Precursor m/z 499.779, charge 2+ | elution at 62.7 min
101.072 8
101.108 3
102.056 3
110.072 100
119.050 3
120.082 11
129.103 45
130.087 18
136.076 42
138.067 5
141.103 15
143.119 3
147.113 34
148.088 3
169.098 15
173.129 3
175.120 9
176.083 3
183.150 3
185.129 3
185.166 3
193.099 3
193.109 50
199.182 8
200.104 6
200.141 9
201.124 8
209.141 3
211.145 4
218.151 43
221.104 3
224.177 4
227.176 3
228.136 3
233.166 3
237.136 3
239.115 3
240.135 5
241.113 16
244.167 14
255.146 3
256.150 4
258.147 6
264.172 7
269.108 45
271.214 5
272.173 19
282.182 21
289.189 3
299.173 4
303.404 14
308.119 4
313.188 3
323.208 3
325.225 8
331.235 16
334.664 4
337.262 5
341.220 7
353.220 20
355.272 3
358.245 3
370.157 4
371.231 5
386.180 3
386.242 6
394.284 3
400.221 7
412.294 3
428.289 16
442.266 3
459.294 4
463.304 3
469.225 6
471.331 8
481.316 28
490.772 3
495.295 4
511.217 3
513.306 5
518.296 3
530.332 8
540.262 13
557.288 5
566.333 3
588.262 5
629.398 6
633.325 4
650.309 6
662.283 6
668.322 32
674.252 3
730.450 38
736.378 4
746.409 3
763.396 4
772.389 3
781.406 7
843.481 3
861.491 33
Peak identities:
mz,ion
147.113,y1
218.151,y2
331.235,y3
459.294,y4
530.332,y5
629.398,y6
730.450,y7
861.491,y8
269.108,b2
370.157,b3
469.225,b4
540.262,b5
668.322,b6
334.664,b6 2+
781.406,b7
129.103,y1-H2O
130.087,y1-NH3
200.141,y2-H2O
201.124,y2-NH3
442.266,y4-NH3
513.306,y5-NH3
843.481,y8-H2O
650.309,b6-H2O
763.396,b7-H2O
241.113,a2
490.772,precursor-H2O 2+
185.129,int(LA)
200.104,int(AQ)
299.173,int(VAQ)
313.188,int(AQL)
400.221,int(TVAQ)
101.072,Q immonium
101.108,K immonium
110.072,H immonium
Assignment: HMTVAQLAK
Certainty: confident, 99%
Modified residues: none | Chemical formula: C43H75N13O12S | Theoretical neutral mass: 997.5379 Da | Intensity explained: 53% | Bond coverage: 8 of 8 | Protein: RE37995p (mIF2, Q8MS23) | Residues: 75-83 | Organism: Drosophila melanogaster | Neutral mass: 997.543 Da | Order not shown by the fragments: none

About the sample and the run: Derived from Drosophila melanogaster. The digest was prepared with trypsin. Which fragmentation method? HCD.